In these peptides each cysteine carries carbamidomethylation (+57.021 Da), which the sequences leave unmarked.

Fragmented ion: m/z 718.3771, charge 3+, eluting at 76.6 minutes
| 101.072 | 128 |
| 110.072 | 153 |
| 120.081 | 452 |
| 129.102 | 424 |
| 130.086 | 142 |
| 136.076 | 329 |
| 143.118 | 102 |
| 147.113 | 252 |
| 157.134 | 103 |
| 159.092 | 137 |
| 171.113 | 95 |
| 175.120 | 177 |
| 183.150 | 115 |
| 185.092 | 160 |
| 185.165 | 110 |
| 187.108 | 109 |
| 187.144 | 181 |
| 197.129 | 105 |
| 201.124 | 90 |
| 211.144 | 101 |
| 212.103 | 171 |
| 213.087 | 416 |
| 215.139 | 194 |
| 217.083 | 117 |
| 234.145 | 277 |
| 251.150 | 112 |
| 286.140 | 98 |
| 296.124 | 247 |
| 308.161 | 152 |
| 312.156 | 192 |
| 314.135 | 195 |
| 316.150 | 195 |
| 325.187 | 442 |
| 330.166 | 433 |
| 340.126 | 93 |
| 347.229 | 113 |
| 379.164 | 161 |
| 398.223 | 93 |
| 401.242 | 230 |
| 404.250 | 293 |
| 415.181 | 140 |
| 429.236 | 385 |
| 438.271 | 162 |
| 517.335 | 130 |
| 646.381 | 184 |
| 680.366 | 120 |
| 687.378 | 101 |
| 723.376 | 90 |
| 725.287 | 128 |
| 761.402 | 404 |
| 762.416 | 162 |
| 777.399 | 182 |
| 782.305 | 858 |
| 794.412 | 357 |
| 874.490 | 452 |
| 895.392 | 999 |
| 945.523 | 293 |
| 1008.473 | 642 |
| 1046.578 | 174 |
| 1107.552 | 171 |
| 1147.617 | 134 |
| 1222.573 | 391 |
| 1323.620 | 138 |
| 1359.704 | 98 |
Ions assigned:
129.10: y1-H2O
130.09: y1-NH3
147.11: y1
212.10: b2
234.15: y2
296.12: PDT-H2O internal
308.16: b3-NH3
314.14: PDT internal
325.19: b3
347.23: y3
404.25: y4
415.18: PDTT internal
429.24: y8-NH3²⁺
438.27: b4
517.34: y5
646.38: y6
723.38: b8
761.40: y7
777.40: b9-NH3
794.41: b9
874.49: y8
945.52: y9
1046.58: y10
1107.55: b12
1147.62: y11
1359.70: y13
Candidate: NPIIGNGGAPDTTALDELGLSK, 0.99
Molecular formula: C92H153N25O34; Precursor mass error: +3.8 ppm; Protein's organism: Homo sapiens

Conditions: The biological material was derived from Homo sapiens. Sample details: material: liver tissue; method: LC-MS/MS, Q Exactive HF. The data were collected using HCD fragmentation.